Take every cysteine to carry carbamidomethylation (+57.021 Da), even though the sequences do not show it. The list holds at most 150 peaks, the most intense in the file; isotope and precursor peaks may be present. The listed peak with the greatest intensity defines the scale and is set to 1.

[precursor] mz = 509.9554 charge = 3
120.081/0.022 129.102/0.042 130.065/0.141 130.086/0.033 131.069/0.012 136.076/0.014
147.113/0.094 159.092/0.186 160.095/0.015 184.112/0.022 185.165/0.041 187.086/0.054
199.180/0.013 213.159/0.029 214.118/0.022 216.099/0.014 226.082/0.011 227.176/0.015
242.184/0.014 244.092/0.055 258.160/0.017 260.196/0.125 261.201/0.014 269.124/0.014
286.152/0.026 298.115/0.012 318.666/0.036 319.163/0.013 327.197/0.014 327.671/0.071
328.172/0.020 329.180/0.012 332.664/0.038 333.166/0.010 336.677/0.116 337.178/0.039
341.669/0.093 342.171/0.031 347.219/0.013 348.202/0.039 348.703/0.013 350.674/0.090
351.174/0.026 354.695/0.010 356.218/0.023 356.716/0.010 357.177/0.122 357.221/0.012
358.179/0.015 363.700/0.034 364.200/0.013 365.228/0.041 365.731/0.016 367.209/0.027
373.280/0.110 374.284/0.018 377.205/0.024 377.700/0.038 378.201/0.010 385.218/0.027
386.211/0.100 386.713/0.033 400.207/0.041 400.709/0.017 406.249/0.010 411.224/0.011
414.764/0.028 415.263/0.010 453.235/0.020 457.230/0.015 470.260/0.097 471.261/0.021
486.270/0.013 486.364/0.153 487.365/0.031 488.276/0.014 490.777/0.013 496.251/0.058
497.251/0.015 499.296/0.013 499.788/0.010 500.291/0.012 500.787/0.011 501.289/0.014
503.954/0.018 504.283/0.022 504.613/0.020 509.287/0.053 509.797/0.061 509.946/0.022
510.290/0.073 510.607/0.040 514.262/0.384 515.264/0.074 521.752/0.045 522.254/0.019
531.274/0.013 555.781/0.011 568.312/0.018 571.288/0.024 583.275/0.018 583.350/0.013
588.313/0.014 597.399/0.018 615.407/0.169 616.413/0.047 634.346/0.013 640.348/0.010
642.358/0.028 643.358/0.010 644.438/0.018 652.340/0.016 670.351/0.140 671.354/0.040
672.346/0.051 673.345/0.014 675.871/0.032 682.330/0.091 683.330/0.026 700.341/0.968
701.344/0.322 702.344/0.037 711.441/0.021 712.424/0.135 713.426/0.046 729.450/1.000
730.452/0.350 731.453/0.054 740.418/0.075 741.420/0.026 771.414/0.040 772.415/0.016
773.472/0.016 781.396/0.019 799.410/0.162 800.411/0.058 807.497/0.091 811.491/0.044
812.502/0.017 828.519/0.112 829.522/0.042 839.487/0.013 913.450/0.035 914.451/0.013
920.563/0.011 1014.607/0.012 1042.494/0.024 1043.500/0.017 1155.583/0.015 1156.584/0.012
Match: ERVEWVNELILK
Probability: 0.99
Modified residues: none; Precursor error: -0.9 ppm; Intensity explained: 75%; Observed mass: 1526.844 Da; Residues whose order the peaks leave open: E1-R2
Identified fragments: 129.102 y1-H2O | 130.086 y1-NH3 | 147.113 y1 | 159.092 imm. W | 160.095 imm. W isotope | 199.180 internal LI-CO | 214.118 internal VN | 216.099 internal NE-CO | 226.082 internal NE-H2O | 227.176 internal LI | 242.184 y2-H2O | 244.092 internal NE | 260.196 y2 | 261.201 y2 isotope | 269.124 b2-NH3 | 286.152 b2 | 341.669 b5-H2O 2+ | 342.171 b5-H2O 2+ isotope | 350.674 b5 2+ | 351.174 b5 2+ isotope | 356.218 internal ELI | 357.177 internal NEL | 357.221 internal ELI isotope | 358.179 internal NEL isotope | 365.228 y6 2+ | 365.731 y6 2+ isotope | 367.209 b3-H2O | 373.280 y3 | 374.284 y3 isotope | 385.218 b3 | 400.207 b6 2+ | 400.709 b6 2+ isotope | 406.249 y7-NH3 2+ | 414.764 y7 2+ | 415.263 y7 2+ isotope | 457.230 b7 2+ | 470.260 internal NELI | 471.261 internal NELI isotope | 486.270 a4 | 486.364 y4 | 487.365 y4 isotope | 496.251 b4-H2O | 497.251 b4-H2O isotope | 503.954 precursor-H2O 3+ | 504.283 precursor-NH3 3+ | 504.613 precursor-NH3 3+ isotope | 514.262 b4 | 515.264 b4 isotope | 521.752 b8 2+ | 522.254 b8 2+ isotope | 597.399 y5-H2O | 615.407 y5 | 616.413 y5 isotope | 672.346 a5 | 673.345 a5 isotope | 682.330 b5-H2O | 683.330 b5-H2O isotope | 700.341 b5 | 701.344 b5 isotope | 702.344 b5 2nd isotope | 711.441 y6-H2O | 712.424 y6-NH3 | 713.426 y6-NH3 isotope | 729.450 y6 | 730.452 y6 isotope | 731.453 y6 2nd isotope | 771.414 a6 | 772.415 a6 isotope | 781.396 b6-H2O | 799.410 b6 | 800.411 b6 isotope | 811.491 y7-NH3 | 812.502 y7-NH3 isotope | 828.519 y7 | 829.522 y7 isotope | 913.450 b7 | 914.451 b7 isotope | 1014.607 y8 | 1042.494 b8 | 1043.500 b8 isotope | 1155.583 b9 | 1156.584 b9 isotope

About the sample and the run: The sample: run type: standard. Fragmented by HCD. No biological sample was used; the peptides were synthesised.